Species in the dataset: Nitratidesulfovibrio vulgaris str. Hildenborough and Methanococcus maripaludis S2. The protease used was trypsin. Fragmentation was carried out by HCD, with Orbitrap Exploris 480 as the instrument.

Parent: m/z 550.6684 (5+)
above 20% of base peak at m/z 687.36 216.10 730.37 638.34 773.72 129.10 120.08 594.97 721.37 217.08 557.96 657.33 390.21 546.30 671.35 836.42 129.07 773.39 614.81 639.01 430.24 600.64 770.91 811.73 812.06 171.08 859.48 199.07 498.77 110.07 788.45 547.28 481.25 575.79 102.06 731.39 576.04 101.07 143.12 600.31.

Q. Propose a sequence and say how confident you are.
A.
1. TNTDEEFLQMVKDAMHAGGKGVASGR [0.99]

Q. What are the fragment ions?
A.
mz,ion
101.07,immonium Q
102.06,immonium E
110.07,immonium H
120.08,immonium F
129.07,internal AG
199.07,b2-NH3
216.10,b2
217.08,internal TD
390.21,y4
430.24,y10++
481.25,y15+++
498.77,y11++
546.30,y6
557.96,y17+++
600.64,y18+++
638.34,y19+++
657.33,y14++
687.36,y20+++
721.37,y15++
730.37,y21+++
770.91,y16++
773.39,y22+++
788.45,y9
811.73,y23+++
836.42,y17++
859.48,y10

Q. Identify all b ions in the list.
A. b2.

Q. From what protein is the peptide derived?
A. 2-amino-3,7-dideoxy-D-threo-hept-6-ulosonate synthase (aroA', Q6LZE3, Methanococcus maripaludis), residues 213 to 238.